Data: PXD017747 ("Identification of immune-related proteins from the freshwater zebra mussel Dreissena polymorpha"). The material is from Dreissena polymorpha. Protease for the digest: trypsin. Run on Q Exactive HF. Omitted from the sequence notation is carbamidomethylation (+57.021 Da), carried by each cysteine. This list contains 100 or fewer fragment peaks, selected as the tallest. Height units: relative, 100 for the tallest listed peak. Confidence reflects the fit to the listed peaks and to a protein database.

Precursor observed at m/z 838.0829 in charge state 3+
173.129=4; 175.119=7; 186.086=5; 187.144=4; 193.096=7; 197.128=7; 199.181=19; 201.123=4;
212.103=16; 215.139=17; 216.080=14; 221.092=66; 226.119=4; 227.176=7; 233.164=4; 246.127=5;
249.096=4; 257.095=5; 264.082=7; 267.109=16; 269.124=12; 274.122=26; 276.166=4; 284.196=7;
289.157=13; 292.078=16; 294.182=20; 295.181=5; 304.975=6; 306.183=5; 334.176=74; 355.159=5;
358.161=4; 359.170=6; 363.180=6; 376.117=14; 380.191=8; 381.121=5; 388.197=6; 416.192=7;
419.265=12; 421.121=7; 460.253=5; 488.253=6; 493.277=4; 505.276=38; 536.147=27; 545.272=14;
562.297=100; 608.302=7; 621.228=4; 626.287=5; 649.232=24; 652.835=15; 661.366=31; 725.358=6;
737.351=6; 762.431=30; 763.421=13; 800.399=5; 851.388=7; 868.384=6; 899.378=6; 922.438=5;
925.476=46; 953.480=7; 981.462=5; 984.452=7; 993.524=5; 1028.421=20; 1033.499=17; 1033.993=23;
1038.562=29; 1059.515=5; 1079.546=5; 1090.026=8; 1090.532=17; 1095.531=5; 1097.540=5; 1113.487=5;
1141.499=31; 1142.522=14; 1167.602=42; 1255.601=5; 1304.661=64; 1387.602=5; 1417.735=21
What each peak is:
y2 +FK 294.18
y4 +PN 505.28
y5 +G 562.30
y6 +V 661.37
y8 +YT 925.48
y9 +I 1038.56
y10 +E 1167.60
y11 +H 1304.66
y11++ 652.84
y12 +I 1417.74
y16++ 953.48
y18++ +IC 1090.03
b2 +YG 221.09
b3 +I 334.18
y4-NH3 488.25
y5-NH3 545.27
a2 193.10
a3 306.18
internal TV-CO 173.13
internal II-CO 199.18
internal TV 201.12
internal PN 212.10
internal II 227.18
internal IC-CO 246.13
internal HE-H2O 249.10
internal CM-CO 264.08
internal HE 267.11
internal GPN 269.12
internal IC 274.12
internal GII 284.20
internal CM 292.08
internal EDL 358.16
internal PNF 359.17
internal MED 376.12
internal IHE 380.19
internal GPNF 416.19
internal CME 421.12
internal LIHE 493.28
internal CMED 536.15
y18++ isotope 1090.53
Top candidate: YGIICMEDLIHEIYTVGPNFK, probability 0.99
Mass error: +3.6 ppm
Bond coverage: 12 of 20
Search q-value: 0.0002
From protein: Large ribosomal subunit protein uL30 (DPMN_069956, A0A9D3Z553)
Protein's organism: Dreissena polymorpha
Observed mass: 2511.227 Da